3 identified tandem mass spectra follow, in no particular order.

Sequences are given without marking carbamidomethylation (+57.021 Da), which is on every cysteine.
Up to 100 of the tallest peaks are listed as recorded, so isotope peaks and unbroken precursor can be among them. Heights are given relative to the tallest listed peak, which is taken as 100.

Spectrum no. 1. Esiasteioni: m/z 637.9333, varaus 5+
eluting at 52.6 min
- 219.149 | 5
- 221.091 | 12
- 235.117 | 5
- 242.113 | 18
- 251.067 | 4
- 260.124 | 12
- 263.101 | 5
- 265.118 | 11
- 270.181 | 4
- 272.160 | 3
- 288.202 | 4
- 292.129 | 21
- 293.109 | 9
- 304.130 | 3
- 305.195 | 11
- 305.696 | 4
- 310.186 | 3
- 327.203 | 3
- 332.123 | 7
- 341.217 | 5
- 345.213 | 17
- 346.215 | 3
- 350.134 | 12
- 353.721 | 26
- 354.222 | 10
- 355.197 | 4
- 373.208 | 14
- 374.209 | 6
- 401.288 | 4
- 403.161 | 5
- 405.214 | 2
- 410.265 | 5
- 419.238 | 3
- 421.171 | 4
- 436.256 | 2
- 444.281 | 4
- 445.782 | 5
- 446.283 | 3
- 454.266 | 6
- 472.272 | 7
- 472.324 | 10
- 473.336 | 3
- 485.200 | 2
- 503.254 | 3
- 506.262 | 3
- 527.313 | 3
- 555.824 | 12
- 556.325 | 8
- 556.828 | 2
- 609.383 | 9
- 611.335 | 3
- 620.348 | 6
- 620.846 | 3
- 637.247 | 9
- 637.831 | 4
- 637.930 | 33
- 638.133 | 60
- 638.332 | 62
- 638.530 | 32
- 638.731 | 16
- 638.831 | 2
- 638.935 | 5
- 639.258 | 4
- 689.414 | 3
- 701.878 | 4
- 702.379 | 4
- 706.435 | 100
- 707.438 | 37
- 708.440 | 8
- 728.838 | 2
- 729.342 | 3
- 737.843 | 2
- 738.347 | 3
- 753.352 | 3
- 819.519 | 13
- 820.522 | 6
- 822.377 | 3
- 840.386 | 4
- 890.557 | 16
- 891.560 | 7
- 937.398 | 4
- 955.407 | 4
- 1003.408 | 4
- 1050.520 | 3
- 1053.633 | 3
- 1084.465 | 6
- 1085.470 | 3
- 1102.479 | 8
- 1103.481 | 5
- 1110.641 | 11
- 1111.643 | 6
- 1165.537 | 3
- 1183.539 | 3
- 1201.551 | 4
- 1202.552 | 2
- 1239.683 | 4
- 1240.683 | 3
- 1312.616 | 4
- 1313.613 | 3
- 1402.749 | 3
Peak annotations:
m/z 288.202: y2 +LR
m/z 401.288: y3 +I
m/z 472.324: y4 +A
m/z 609.383: y5 +H
m/z 305.195: y5 2+
m/z 706.435: y6 +P
m/z 353.721: y6 2+
m/z 819.519: y7 +L
m/z 410.265: y7 2+
m/z 890.557: y8 +A
m/z 445.782: y8 2+
m/z 527.313: y9 2+ +Y
m/z 1110.641: y10 +G
m/z 555.824: y10 2+
m/z 1239.683: y11 +E
m/z 620.348: y11 2+
m/z 1402.749: y12 +Y
m/z 701.878: y12 2+
m/z 260.124: b3 +TTG
m/z 373.208: b4 +I
m/z 472.272: b5 +V
m/z 737.843: b15 2+
m/z 689.414: y6-NH3
m/z 611.335: y11-H2O 2+
m/z 242.113: b3-H2O
m/z 355.197: b4-H2O
m/z 454.266: b5-H2O
m/z 728.838: b15-H2O 2+
m/z 345.213: a4
m/z 444.281: a5
m/z 637.930: precursor 5+
m/z 221.091: internal-GY
m/z 235.117: internal-PH
m/z 263.101: internal-FD
m/z 270.181: internal-GIV
m/z 272.160: internal-TGI
m/z 292.129: internal-GYA
m/z 332.123: internal-FDS-H2O
m/z 350.134: internal-FDS
m/z 374.209: internal-PIY
m/z 405.214: internal-GYAL
m/z 419.238: internal-ALPH
m/z 421.171: internal-EGYA
m/z 305.696: y5 2+ isotope
m/z 346.215: a4 isotope
m/z 354.222: y6 2+ isotope
m/z 446.283: y8 2+ isotope
m/z 556.325: y10 2+ isotope
m/z 556.828: y10 2+ 2nd isotope
m/z 620.846: y11 2+ isotope
m/z 638.133: precursor 5+ isotope
m/z 638.332: precursor 5+ 2nd isotope
m/z 638.530: precursor 5+ 3rd isotope
m/z 702.379: y12 2+ isotope
m/z 707.438: y6 isotope
m/z 708.440: y6 2nd isotope
m/z 729.342: b15-H2O 2+ isotope
m/z 738.347: b15 2+ isotope
m/z 820.522: y7 isotope
m/z 891.560: y8 isotope
m/z 1111.643: y10 isotope
m/z 1240.683: y11 isotope
Potential peptides:
1. TTGIVFDSGDGVSHTVPIYEGYALPHAILR (99%)
Mods: none | Chemical formula: C145H221N37O44

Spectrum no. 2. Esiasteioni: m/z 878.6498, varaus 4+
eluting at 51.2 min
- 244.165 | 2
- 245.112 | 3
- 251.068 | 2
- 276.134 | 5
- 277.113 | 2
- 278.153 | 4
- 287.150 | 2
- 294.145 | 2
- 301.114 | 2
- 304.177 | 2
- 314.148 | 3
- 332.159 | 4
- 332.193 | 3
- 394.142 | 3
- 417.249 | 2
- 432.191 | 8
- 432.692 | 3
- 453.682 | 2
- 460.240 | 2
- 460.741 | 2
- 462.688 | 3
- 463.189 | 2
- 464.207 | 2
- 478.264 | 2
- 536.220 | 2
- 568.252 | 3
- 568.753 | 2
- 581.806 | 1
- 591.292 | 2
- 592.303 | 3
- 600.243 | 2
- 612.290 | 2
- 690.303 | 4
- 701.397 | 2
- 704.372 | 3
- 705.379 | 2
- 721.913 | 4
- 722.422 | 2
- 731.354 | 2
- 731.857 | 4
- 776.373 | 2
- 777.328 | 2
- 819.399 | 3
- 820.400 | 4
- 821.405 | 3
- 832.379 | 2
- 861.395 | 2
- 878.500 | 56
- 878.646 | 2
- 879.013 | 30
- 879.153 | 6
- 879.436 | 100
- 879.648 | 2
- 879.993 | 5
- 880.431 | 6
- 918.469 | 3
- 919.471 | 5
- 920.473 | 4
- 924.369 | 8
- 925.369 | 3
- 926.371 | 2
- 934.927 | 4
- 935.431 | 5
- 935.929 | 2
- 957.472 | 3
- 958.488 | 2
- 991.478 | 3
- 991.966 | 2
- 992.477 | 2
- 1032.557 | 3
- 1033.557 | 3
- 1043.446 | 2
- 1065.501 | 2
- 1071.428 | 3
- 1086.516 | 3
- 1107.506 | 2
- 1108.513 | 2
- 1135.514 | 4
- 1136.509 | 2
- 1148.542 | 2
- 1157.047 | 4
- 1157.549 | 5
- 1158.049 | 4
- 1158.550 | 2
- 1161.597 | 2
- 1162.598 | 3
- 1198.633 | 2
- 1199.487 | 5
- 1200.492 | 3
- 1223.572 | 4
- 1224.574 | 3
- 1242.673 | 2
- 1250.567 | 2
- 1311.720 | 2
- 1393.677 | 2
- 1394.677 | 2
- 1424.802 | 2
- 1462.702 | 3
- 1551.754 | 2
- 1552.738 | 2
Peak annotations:
m/z 278.153: y2 +MK
m/z 478.264: y4 +SI
m/z 592.303: y5 +N
m/z 957.472: y8 +TTY
m/z 1086.516: y9 +E
m/z 1223.572: y10 +H
m/z 612.290: y10 2+
m/z 1393.677: y12 +GI
m/z 1551.754: y14 +SA
m/z 776.373: y14 2+
m/z 934.927: y17 2+ +GME
m/z 991.478: y18 2+ +L
m/z 1108.513: y20 2+ +SF
m/z 1157.047: y21 2+ +P
m/z 304.177: b2 +FR
m/z 464.207: b3 +C
m/z 777.328: b6 +P[Oxidation]EA
m/z 924.369: b7 +M[Oxidation]
m/z 462.688: b7 2+
m/z 1071.428: b8 +F
m/z 536.220: b8 2+
m/z 1199.487: b9 +Q
m/z 600.243: b9 2+
m/z 832.379: y15-NH3 2+
m/z 1148.542: y21-NH3 2+
m/z 287.150: b2-NH3
m/z 453.682: b7-H2O 2+
m/z 1043.446: a8
m/z 878.646: precursor 4+
m/z 314.148: internal-PSF-H2O
m/z 332.159: internal-PSF
m/z 463.189: b7 2+ isotope
m/z 925.369: b7 isotope
m/z 926.371: b7 2nd isotope
m/z 935.431: y17 2+ isotope
m/z 935.929: y17 2+ 2nd isotope
m/z 1157.549: y21 2+ isotope
m/z 1158.049: y21 2+ 2nd isotope
m/z 1158.550: y21 2+ 3rd isotope
m/z 1200.492: b9 isotope
m/z 1224.574: y10 isotope
m/z 1394.677: y12 isotope
Potential peptides:
1. FRCP[Oxidation]EAM[Oxidation]FQPSFLGMESAGIHETTYNSIMK (99%)
Mods: oxidation on P4 and oxidation on M7 | Chemical formula: C153H231N39O48S4

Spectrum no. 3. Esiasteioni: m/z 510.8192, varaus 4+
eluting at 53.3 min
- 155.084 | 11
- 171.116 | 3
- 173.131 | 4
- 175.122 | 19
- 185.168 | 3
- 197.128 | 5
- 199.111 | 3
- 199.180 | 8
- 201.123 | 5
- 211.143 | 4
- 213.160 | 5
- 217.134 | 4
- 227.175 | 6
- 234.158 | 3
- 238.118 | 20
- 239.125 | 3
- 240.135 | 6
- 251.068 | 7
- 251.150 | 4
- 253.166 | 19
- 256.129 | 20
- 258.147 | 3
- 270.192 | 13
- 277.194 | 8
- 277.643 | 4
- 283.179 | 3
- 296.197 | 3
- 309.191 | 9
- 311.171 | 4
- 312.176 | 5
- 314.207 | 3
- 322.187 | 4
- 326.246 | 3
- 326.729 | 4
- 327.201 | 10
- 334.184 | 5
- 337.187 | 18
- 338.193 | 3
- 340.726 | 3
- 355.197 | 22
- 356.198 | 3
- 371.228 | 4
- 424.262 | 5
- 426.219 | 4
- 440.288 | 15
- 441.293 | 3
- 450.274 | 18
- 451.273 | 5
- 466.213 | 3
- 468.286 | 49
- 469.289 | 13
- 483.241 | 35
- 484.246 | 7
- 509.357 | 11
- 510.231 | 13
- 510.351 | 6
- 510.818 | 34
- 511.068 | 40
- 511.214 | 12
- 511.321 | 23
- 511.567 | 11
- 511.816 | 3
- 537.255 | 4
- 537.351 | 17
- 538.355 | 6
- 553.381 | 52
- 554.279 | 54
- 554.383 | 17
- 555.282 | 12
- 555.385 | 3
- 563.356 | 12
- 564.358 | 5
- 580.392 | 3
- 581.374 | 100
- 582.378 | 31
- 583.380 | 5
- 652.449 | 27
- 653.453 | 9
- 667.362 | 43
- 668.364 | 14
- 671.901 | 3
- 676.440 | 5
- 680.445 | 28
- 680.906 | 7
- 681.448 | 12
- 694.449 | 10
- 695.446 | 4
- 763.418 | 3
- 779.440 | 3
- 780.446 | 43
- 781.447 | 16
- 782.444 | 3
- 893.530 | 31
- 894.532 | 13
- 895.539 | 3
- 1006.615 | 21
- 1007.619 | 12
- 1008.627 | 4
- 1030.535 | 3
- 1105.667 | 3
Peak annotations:
m/z 175.122: y1 +R
m/z 312.176: y2 +H
m/z 426.219: y3 +N
m/z 483.241: y4 +G
m/z 554.279: y5 +A
m/z 277.643: y5 2+
m/z 667.362: y6 +L
m/z 334.184: y6 2+
m/z 780.446: y7 +L
m/z 893.530: y8 +I
m/z 1006.615: y9 +L
m/z 680.906: y13 2+
m/z 270.192: b2 +LR
m/z 468.286: b4 +PT
m/z 581.374: b5 +I
m/z 680.445: b6 +V
m/z 340.726: b6 2+
m/z 466.213: y4-NH3
m/z 537.255: y5-NH3
m/z 763.418: y7-NH3
m/z 671.901: y13-H2O 2+
m/z 253.166: b2-NH3
m/z 553.381: a5
m/z 652.449: a6
m/z 510.818: precursor 4+
m/z 197.128: internal-VP
m/z 199.180: internal-LI-CO
m/z 201.123: internal-TV
m/z 213.160: internal-IV
m/z 227.175: internal-LI
m/z 238.118: internal-PGT-H2O
m/z 256.129: internal-PGT
m/z 296.197: internal-TIV-H2O
m/z 314.207: internal-TIV
m/z 326.246: internal-VLI
m/z 355.197: internal-VPGT
m/z 371.228: internal-GTVL
m/z 356.198: internal-VPGT isotope
m/z 469.289: b4 isotope
m/z 484.246: y4 isotope
m/z 511.068: precursor 4+ isotope
m/z 511.321: precursor 4+ 2nd isotope
m/z 554.383: a5 isotope
m/z 555.282: y5 isotope
m/z 555.385: a5 2nd isotope
m/z 582.378: b5 isotope
m/z 583.380: b5 2nd isotope
m/z 653.453: a6 isotope
m/z 668.364: y6 isotope
m/z 681.448: b6 isotope
m/z 781.447: y7 isotope
m/z 782.444: y7 2nd isotope
m/z 894.532: y8 isotope
m/z 895.539: y8 2nd isotope
m/z 1007.619: y9 isotope
m/z 1008.627: y9 2nd isotope
Potential peptides:
1. LRPTIVPGTVLILLAGNHR (99%)
Mods: none | Chemical formula: C93H162N28O23

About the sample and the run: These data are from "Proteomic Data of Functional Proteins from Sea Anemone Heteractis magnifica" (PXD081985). Sample conditions: organism: Heteractis magnifica; material: tentacle tissue. Proteins were cut into peptides with trypsin. Fragmentation was carried out by HCD, with Q Exactive as the instrument.